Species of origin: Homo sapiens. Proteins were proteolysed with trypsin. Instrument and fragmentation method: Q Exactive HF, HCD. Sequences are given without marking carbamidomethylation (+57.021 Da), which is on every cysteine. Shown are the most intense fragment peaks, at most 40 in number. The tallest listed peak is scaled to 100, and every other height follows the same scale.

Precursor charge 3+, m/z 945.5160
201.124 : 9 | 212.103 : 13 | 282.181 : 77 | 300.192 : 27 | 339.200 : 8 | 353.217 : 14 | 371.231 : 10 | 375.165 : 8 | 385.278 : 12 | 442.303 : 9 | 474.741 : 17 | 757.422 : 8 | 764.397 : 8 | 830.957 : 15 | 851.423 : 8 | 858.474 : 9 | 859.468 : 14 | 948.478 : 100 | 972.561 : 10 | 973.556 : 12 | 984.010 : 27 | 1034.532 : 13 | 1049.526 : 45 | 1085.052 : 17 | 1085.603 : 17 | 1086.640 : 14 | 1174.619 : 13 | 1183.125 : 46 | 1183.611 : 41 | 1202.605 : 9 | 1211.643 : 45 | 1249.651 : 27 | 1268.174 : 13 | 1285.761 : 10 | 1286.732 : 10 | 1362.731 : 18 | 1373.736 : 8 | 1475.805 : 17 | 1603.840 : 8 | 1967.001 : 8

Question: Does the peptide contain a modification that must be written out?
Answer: Yes, lactylation on K16.

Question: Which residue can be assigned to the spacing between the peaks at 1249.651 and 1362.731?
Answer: The difference is 113.080, which corresponds to leucine or isoleucine (L/I), residue mass 113.084.

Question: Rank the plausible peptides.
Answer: VSLLGPVTTPEHQLLK[+72.0211]TPSSSSLSQR, probability 90%

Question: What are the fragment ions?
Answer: 764.397 y7+ | 851.423 y8+ | 948.478 y9+ | 474.741 y9++ | 1049.526 y10+ | 1249.651 y11+ | 1362.731 y12+ | 1475.805 y13+ | 1603.840 y14+ | 1967.001 y17+ | 984.010 y17++ | 1034.532 y18++ | 1085.052 y19++ | 1183.125 y21++ | 1211.643 y22++ | 1268.174 y23++ | 300.192 b3+ | 1174.619 y21-NH3++ | 1202.605 y22-H2O++ | 282.181 b3-H2O+ | 201.124 int. SL | 371.231 int. SLLG

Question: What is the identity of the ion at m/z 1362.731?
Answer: The peak at m/z 1362.731 is the ion y12+, which here means the last 12 residues (LKTPSSSSLSQR), charge 1+.

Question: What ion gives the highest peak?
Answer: m/z 948.478 is labelled y9+, which refers to the last 9 residues (PSSSSLSQR), charge 1+.